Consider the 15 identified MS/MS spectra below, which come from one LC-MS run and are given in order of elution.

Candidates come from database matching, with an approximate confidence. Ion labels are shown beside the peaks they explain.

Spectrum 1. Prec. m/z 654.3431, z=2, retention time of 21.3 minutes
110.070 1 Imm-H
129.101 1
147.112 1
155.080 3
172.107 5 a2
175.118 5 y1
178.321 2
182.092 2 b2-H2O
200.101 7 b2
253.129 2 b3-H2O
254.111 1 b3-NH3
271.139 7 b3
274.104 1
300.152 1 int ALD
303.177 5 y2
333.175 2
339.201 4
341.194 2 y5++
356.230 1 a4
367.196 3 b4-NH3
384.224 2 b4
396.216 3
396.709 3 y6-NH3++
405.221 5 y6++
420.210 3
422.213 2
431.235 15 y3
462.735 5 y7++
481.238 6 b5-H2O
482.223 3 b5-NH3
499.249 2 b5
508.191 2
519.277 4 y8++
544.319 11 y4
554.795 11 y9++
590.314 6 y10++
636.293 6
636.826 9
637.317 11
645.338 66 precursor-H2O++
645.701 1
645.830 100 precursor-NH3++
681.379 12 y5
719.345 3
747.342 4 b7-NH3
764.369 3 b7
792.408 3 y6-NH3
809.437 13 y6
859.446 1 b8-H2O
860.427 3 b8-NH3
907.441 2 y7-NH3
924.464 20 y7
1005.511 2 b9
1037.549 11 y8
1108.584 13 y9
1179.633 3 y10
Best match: QAALDQHIQQR
Posterior probability: 99%

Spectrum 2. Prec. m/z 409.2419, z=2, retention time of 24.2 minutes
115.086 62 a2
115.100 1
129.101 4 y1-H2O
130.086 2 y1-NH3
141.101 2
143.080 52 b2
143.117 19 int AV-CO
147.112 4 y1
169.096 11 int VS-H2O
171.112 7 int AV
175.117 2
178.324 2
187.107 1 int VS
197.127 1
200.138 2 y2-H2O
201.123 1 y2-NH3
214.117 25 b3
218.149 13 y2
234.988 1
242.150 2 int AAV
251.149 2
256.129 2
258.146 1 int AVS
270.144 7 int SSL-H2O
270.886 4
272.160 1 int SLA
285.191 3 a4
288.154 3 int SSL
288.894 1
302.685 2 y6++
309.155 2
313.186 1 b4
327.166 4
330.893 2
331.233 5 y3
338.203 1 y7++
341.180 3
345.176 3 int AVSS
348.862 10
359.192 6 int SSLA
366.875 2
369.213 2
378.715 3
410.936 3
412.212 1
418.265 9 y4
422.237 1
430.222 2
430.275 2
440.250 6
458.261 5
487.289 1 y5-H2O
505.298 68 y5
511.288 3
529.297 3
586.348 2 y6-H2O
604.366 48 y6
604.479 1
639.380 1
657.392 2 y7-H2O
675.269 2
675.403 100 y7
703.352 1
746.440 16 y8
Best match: AAAVSSLAK
Posterior probability: 99%

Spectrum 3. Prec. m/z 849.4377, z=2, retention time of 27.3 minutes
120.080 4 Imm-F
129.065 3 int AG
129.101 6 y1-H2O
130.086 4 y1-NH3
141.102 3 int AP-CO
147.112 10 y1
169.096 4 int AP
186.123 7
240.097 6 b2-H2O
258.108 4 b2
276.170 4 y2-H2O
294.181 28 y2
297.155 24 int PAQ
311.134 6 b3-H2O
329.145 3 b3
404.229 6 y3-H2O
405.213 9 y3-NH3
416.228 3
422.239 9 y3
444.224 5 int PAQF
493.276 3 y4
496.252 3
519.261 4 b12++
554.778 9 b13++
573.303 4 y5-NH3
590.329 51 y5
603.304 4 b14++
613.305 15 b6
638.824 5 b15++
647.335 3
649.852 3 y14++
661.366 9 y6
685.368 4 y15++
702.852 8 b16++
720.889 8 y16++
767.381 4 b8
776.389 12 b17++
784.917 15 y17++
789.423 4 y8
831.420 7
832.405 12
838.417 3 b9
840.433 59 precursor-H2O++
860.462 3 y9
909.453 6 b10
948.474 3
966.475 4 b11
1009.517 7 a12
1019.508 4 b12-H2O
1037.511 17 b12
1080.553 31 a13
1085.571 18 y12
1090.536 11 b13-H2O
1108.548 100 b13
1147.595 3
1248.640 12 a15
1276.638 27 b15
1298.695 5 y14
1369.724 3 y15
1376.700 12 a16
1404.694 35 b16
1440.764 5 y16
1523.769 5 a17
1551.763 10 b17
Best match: EQAAGRPGAAGAAPAQFK
Posterior probability: 99%

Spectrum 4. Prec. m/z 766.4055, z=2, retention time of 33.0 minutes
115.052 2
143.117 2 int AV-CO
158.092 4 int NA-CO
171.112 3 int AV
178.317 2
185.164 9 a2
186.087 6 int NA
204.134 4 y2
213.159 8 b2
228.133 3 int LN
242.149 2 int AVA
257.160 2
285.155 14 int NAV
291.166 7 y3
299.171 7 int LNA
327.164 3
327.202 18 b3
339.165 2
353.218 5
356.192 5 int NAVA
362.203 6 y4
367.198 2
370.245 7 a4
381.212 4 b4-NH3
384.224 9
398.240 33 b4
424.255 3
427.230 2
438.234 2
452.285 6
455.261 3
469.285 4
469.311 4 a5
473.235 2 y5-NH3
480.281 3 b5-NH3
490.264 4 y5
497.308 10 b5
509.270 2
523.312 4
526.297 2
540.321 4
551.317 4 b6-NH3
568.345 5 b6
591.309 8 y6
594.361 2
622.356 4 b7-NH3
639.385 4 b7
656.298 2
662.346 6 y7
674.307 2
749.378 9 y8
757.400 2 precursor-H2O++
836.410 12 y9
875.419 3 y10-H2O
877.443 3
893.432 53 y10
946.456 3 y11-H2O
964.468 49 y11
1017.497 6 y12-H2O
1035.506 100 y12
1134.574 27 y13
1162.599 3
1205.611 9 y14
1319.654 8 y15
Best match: VLNAVAAGSSATQASGK
Posterior probability: 99%

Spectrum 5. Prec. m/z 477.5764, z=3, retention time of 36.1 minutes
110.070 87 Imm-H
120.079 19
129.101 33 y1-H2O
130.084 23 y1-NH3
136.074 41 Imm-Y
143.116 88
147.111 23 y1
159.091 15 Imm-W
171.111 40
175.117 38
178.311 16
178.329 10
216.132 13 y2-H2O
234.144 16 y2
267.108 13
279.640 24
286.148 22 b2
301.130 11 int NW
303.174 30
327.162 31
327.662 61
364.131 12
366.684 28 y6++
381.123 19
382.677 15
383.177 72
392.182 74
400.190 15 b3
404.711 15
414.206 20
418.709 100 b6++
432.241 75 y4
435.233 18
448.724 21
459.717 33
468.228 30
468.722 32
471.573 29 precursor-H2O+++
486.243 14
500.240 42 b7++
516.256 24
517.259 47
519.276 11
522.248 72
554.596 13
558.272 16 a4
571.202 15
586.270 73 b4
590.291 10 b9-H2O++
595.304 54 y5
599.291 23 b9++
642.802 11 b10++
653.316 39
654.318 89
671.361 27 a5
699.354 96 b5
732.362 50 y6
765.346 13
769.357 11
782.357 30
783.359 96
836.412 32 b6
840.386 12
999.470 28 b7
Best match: RENWLHYPTSK
Posterior probability: 99%

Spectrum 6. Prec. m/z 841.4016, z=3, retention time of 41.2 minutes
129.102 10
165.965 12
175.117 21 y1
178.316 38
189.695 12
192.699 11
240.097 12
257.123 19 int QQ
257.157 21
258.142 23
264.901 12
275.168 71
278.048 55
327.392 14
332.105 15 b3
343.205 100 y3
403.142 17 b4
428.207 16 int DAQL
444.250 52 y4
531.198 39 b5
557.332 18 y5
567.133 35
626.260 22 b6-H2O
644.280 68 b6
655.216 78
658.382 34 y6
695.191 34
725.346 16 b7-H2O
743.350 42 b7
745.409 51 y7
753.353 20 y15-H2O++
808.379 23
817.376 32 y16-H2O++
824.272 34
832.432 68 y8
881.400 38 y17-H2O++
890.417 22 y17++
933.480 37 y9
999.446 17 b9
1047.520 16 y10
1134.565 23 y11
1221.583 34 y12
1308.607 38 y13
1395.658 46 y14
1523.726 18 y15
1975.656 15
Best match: TDDAQLVQQQSSSSNTSSTLTPAR
Posterior probability: 99%

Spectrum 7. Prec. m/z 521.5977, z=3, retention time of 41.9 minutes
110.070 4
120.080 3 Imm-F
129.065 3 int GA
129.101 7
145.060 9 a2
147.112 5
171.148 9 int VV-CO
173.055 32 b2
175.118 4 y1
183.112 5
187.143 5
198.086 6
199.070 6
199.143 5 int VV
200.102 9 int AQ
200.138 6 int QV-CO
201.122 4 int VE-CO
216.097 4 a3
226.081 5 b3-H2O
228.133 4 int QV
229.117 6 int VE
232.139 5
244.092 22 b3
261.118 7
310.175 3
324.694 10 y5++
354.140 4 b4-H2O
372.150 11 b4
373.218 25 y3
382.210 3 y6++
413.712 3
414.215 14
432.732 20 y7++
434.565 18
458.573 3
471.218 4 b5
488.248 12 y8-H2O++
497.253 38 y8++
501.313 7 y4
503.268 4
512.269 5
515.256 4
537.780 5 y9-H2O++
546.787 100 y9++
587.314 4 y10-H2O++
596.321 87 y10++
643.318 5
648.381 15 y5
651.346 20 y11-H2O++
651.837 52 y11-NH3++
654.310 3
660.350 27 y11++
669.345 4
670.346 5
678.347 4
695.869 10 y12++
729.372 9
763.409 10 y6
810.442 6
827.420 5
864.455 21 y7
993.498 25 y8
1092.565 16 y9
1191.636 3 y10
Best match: DGAQVVETDFKPTR
Posterior probability: 99%

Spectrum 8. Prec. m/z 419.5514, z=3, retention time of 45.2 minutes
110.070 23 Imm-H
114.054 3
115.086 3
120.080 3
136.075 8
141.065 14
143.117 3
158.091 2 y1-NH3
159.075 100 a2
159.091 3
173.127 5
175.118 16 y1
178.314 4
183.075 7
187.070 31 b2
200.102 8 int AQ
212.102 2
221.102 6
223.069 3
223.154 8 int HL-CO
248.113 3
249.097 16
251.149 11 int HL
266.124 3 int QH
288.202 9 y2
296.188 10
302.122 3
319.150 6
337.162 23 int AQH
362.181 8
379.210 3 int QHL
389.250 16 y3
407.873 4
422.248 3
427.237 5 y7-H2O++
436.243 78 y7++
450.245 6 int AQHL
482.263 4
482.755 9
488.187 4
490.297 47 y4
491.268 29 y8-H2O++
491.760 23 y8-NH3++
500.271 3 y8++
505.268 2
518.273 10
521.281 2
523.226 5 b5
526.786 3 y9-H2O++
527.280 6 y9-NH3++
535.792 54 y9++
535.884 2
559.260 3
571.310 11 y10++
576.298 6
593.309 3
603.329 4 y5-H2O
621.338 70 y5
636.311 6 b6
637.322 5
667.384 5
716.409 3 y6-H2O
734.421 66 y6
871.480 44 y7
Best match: DAAQHLMTTLR
Posterior probability: 99%

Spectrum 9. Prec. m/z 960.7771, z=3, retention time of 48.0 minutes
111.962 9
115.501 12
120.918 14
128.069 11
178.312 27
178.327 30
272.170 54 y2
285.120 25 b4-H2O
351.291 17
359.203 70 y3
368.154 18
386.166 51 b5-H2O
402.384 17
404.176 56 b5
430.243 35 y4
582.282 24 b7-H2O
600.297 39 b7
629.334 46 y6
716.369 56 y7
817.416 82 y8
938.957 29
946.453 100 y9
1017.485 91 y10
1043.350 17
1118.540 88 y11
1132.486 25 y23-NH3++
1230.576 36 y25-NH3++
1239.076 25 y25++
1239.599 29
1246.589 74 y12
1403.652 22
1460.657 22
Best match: SGSATPVSGEGSQGFEGVQTAETSAQASPR
Posterior probability: 90%

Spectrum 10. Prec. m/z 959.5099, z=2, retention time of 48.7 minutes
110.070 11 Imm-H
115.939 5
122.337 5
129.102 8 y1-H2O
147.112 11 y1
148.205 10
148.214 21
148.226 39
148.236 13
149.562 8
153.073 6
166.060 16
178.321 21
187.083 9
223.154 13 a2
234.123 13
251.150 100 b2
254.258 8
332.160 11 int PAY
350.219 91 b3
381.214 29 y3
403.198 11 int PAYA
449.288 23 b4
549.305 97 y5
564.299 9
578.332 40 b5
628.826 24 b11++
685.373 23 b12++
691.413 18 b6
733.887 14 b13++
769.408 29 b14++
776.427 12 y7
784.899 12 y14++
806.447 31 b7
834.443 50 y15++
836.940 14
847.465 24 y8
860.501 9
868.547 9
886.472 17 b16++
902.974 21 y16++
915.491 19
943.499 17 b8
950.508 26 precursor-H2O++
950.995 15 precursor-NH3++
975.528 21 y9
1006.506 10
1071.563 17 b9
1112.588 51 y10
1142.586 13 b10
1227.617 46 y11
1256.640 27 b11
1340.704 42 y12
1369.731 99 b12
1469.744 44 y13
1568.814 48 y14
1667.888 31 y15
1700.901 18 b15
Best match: LHVVEIDHQANLPAYAK
Posterior probability: 99%

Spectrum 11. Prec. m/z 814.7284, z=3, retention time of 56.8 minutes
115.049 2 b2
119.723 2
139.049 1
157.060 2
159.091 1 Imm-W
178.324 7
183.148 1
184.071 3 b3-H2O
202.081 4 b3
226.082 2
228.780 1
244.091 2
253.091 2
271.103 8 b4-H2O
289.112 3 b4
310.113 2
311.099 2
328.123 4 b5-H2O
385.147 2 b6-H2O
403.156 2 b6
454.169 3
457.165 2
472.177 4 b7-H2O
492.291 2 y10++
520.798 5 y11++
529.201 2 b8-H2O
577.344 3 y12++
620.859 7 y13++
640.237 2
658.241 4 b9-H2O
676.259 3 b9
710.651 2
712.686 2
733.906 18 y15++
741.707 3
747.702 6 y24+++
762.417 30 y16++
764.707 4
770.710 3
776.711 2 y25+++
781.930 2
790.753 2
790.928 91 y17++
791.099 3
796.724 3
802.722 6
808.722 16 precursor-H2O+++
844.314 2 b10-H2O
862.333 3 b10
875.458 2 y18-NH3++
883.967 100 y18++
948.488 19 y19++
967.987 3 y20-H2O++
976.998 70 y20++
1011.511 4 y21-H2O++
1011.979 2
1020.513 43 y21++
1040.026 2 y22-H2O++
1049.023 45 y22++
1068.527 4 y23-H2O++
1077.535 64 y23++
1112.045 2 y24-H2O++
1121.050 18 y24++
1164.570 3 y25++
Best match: GGSSGGSGEWGGPESLGAGASGIVRPR
Posterior probability: 99%

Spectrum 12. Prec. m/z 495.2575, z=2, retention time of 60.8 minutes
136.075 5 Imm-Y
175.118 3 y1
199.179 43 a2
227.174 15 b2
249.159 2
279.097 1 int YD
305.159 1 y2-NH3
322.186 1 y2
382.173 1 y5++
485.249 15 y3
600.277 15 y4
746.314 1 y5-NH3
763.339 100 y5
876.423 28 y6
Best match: ILYDYFR
Posterior probability: 99%

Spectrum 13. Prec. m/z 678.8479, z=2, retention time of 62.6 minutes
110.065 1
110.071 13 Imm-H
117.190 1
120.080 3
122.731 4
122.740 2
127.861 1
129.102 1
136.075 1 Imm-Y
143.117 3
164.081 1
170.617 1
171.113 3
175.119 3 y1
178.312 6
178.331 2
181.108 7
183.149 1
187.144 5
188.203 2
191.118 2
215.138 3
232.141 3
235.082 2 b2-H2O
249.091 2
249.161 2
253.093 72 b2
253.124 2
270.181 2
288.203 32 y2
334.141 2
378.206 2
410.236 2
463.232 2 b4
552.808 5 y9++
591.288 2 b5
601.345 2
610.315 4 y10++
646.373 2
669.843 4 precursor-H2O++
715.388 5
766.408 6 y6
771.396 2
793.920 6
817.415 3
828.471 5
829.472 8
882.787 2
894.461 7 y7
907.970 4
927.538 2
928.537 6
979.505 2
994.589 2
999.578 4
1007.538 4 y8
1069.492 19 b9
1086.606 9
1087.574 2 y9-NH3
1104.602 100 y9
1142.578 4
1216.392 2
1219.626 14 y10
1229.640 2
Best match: HDPLQSYLDLR
Posterior probability: 99%
Probable second peptide in the scan: GLVSAVINQQIGR (2+), giving 171.113 is b2, 232.141 is y2, 270.181 is b3, 715.388 is y6, 828.471 is y7, 927.538 is y8

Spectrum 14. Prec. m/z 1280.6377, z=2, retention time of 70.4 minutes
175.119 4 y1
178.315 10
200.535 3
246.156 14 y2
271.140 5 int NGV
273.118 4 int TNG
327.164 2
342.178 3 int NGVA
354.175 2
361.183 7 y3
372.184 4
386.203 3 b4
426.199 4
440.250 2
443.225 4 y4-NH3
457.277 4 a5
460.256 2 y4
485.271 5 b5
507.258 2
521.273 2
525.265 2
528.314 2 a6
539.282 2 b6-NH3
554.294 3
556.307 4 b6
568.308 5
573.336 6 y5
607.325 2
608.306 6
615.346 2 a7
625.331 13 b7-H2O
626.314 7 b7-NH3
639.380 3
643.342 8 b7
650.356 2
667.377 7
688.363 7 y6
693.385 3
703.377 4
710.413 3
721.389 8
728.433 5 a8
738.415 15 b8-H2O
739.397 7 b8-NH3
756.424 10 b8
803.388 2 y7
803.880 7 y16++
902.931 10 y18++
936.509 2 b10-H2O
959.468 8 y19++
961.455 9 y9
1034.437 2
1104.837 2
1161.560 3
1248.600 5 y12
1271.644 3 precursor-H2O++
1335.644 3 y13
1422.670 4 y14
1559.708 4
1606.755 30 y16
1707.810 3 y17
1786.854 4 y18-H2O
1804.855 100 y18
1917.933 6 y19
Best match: ITNGVASLPTPSSSSSLSADDLVDAR
Posterior probability: 99%

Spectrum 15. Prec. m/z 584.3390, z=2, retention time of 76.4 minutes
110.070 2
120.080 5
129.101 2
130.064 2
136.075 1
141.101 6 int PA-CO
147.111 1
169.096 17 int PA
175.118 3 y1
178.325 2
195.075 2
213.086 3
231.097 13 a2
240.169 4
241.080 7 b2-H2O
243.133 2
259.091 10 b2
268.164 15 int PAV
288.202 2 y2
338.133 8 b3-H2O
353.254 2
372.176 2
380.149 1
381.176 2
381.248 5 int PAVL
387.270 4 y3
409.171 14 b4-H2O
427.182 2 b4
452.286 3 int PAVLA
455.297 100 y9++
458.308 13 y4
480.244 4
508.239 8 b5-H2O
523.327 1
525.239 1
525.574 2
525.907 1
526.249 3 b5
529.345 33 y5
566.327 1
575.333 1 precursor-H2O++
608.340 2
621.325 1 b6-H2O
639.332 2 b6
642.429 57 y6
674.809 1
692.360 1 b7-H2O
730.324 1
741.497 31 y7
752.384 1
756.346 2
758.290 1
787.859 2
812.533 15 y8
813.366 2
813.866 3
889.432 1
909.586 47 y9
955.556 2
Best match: EEPAVLAAVLR
Posterior probability: 99%

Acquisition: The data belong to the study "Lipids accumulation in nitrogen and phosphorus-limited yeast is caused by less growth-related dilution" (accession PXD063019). Organisms in this study: Yarrowia lipolytica and Rhodotorula toruloides. The sample: strain: IFO0880; material: cells; method: label-free data-dependent acquisition, Orbitrap Fusion Lumos. The peptides result from digestion with trypsin. Tandem mass spectra were obtained by HCD.